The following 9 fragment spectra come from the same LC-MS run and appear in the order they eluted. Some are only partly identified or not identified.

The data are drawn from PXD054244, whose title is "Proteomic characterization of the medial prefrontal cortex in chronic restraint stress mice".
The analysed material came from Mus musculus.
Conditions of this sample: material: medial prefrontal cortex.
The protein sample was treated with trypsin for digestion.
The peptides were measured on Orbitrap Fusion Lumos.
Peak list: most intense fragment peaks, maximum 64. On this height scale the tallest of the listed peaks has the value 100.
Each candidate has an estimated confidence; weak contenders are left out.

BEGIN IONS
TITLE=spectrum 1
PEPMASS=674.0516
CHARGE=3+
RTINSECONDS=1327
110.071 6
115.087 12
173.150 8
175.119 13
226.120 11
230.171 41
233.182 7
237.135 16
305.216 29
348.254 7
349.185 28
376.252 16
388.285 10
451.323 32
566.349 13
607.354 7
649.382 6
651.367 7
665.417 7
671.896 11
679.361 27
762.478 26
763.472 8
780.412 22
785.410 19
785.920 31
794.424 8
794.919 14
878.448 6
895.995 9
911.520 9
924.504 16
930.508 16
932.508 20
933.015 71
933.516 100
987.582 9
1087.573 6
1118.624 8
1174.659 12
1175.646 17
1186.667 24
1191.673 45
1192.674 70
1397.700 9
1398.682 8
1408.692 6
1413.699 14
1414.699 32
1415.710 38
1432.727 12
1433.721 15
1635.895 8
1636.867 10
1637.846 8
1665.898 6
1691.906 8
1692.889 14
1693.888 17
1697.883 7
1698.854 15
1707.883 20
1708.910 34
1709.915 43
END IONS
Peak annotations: 451.323 [y(1)]; 305.216 [whole tag]; 679.361 [b(4)]; 762.478 [y(4)]; 780.412 [b(5)]; 785.410 [b(12) 2+]; 376.252 [b(1)]; 566.349 [y(2)]; 987.582 [y(6)]; 665.417 [y(3)]; 348.254 [a(1)]; 651.367 [a(4)]
Putative IDs: {"(tmtpro)-ASSETPRPQPVDK(tmtpro)": "90%"}

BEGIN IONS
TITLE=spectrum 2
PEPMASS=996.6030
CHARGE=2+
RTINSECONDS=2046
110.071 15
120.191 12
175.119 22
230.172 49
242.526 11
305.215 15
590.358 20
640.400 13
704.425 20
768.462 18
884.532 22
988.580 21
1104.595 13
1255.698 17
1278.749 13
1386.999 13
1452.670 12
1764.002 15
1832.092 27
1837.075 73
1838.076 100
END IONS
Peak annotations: 175.119 [y(1)]; 884.532 [y(8)]; 1255.698 [y(11)]; 305.215 [whole tag]; 1278.749 [b(6)]
Putative IDs: {"(tmtpro)-K(tmtpro)NQEAVQQLLGR": "90%"}

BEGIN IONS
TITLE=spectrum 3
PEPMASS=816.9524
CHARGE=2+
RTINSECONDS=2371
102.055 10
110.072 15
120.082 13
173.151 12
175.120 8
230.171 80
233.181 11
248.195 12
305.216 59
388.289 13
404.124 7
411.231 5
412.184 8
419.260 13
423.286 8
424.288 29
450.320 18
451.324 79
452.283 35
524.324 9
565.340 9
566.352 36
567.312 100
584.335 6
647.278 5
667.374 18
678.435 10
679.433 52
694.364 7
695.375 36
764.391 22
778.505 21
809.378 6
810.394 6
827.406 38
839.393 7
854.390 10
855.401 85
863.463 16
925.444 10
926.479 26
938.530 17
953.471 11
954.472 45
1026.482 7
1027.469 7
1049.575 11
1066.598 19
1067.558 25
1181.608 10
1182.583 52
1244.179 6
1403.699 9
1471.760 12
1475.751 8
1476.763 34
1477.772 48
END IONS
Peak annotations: 567.312 [b(2)]; 855.401 [b(4)]; 451.324 [y(1)]; 305.216 [whole tag]; 1182.583 [b(7)]; 679.433 [y(3)]; 954.472 [b(5)]; 827.406 [a(4)]; 695.375 [b(3)]; 566.352 [y(2)]; 452.283 [b(1)]; 424.288 [a(1)]; 926.479 [a(5)]; 1067.558 [b(6)]; 778.505 [y(4)]; 1066.598 [y(6)]; 667.374 [a(3)]; 938.530 [y(5)]; 120.082 [imm(F)]; 1049.575 [y(6)-NH3]; 1181.608 [y(7)]; 404.124 [internal DQC(cam)]
Putative IDs: {"(tmtpro)-FDQC(cam)VLDK(tmtpro)": "99%"}

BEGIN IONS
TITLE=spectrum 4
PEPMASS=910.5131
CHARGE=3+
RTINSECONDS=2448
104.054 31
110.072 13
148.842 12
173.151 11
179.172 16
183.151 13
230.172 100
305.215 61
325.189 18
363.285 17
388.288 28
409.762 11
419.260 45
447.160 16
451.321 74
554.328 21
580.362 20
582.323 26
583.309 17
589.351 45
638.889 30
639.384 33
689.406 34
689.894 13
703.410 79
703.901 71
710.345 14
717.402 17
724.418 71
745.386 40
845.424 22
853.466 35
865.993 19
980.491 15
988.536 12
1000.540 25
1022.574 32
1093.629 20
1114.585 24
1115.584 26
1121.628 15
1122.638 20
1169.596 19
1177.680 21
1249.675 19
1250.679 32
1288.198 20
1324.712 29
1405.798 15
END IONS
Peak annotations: 703.410 [b(6) 2+]; 451.321 [y(1)]; 724.418 [y(4)]; 305.215 [whole tag]; 419.260 [b(1)]; 589.351 [b(4) 2+]; 745.386 [b(3)]; 853.466 [y(5)]; 639.384 [b(5) 2+ 13C]; 638.889 [b(5) 2+]; 1324.712 [y(9)]; 1115.584 [y(7) 13C]; 582.323 [b(2)]; 1000.540 [y(6)]; 1114.585 [y(7)]; 1177.680 [b(4)]; 554.328 [a(2)]; 580.362 [y(2)]; 325.189 [internal PLN]; 717.402 [a(3)]; 1405.798 [b(6)]
Putative IDs: {"(tmtpro)-NYYK(tmtpro)VEPLNFEGSEK(tmtpro)": "90%"}

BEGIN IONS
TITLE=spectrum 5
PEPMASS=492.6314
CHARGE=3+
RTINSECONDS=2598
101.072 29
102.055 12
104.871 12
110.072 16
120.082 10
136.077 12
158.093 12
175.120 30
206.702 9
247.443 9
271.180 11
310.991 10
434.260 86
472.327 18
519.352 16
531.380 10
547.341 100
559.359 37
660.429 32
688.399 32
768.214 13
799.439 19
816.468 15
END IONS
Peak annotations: 547.341 [b(2)]; 434.260 [b(1)]; 559.359 [y(5)]; 688.399 [y(6)]; 660.429 [b(3)]; 175.120 [y(1)]; 101.072 [imm(Q)]; 799.439 [y(7)-NH3]; 472.327 [y(4)]; 519.352 [a(2)]; 816.468 [y(7)]; 102.055 [imm(E)]; 158.093 [y(1)-NH3]; 271.180 [y(2)-NH3]
Putative IDs: {"(tmtpro)-ELLQESALIR": "99%"}

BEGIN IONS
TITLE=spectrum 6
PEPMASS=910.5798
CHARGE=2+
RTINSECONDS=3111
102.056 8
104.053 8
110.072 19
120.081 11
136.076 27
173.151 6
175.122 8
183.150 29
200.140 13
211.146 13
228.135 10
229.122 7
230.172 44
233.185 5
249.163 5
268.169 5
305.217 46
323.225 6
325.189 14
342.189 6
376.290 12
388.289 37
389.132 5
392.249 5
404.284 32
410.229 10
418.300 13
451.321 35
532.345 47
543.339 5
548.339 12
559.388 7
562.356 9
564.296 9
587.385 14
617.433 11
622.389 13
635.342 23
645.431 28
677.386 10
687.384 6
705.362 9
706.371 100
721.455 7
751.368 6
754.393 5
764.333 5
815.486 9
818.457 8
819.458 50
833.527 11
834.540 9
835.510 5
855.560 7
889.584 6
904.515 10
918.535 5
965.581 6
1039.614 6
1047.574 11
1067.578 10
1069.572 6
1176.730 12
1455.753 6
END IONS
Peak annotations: 532.345 [b(2)]; 305.217 [whole tag]; 451.321 [y(1)]; 404.284 [b(1)]; 645.431 [b(3)]; 622.389 [y(3)]; 376.290 [a(1)]; 548.339 [y(2)-NH3]; 617.433 [a(3)]; 834.540 [y(5)]; 104.053 [imm(M)]; 721.455 [y(4)]; 855.560 [b(5)]; 342.189 [internal PIM]; 965.581 [y(6)]
Putative IDs: {"(tmtpro)-VQIPIMLVGNK(tmtpro)": "90%"}

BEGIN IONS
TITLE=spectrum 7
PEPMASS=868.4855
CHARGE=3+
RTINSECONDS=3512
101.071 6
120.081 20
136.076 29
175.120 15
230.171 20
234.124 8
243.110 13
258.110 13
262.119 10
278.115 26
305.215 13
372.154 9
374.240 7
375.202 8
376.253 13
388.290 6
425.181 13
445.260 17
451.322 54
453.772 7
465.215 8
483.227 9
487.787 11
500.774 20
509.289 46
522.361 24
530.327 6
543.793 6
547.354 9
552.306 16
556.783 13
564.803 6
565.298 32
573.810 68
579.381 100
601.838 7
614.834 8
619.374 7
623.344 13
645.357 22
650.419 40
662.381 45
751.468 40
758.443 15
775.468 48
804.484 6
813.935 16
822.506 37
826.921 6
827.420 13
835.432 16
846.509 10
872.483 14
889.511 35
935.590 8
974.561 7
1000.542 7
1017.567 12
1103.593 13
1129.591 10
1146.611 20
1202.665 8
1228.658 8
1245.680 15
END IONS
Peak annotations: 579.381 [y(3)]; 451.322 [y(1)]; 751.468 [y(5)]; 650.419 [y(4)]; 822.506 [y(6)]; 136.076 [imm(Y)]; 522.361 [y(2)]; 120.081 [imm(F)]; 305.215 [whole tag]; 425.181 [internal YNF]; 372.154 [internal NQE]; 935.590 [y(7)]; 375.202 [internal NFL]; 101.071 [imm(Q)]
Putative IDs: {"(tmtpro)-LQDINQEVYNFLATAGAK(tmtpro)": "85%"}

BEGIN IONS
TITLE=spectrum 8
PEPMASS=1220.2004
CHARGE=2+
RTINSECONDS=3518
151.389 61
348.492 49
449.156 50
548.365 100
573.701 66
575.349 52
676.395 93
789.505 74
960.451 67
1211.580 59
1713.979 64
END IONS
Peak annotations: 548.365 [y(2)]; 676.395 [b(4)]; 575.349 [b(3)]
Putative IDs: {"(tmtpro)-AQATIPLLGYVVDDMPK(tmtpro)": "60%"}

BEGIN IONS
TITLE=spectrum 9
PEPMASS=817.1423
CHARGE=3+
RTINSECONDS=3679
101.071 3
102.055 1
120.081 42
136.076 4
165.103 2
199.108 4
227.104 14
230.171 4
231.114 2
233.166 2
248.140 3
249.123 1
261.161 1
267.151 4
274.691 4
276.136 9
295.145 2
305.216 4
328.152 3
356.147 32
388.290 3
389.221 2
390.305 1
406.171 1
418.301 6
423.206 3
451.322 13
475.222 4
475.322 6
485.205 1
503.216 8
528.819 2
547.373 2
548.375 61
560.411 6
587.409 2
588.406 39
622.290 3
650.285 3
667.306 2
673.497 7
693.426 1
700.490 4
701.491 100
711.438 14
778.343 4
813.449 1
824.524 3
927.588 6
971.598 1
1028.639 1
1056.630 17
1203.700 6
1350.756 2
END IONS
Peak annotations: 701.491 [b(4)]; 548.375 [y(2)]; 120.081 [imm(F)]; 588.406 [b(3)]; 356.147 [internal PEE]; 1056.630 [b(7)]; 227.104 [internal PE]; 711.438 [y(3)]; 451.322 [y(1)]; 276.136 [internal FQ]; 503.216 [internal PEEF]; 673.497 [a(4)]; 475.322 [b(2)]; 1203.700 [b(8)]; 418.301 [b(1)]; 560.411 [a(3)]; 927.588 [b(6)]; 136.076 [imm(Y)]; 305.216 [whole tag]; 778.343 [internal PEEFFQ]; 267.151 [internal FF-CO]; 274.691 [y(2) 2+]; 199.108 [internal PE-CO]; 101.071 [imm(Q)]; 824.524 [y(4)]; 248.140 [internal FQ-CO]; 423.206 [internal FFQ]; 650.285 [internal PEEFF]; 295.145 [internal FF]; 233.166 [internal FL-CO]; 389.221 [internal QFL]; 102.055 [imm(E)]; 390.305 [a(1)]; 261.161 [internal FL]; 693.426 [y(3)-H2O]; 1028.639 [a(7)]; 971.598 [y(5)]
Putative IDs: {"(tmtpro)-LGLIPEEFFQFLYPK(tmtpro)": "99%"}